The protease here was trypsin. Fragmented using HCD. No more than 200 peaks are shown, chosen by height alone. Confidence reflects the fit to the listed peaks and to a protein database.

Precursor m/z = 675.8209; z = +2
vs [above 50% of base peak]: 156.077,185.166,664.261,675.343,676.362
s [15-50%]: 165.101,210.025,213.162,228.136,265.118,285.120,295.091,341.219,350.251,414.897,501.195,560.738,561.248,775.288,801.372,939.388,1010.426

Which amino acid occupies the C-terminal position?
Histidine, written H.

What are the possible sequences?
1. LVQAFQYTDEH (0.99)

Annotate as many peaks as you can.
156.077,y1
285.120,y2
501.195,y4
664.261,y5
939.388,y7
1010.426,y8
213.162,b2
341.219,b3
775.288,y6-NH3
560.738,y9-H2O(2+)
185.166,a2
228.136,int(VQ)
265.118,int(YT)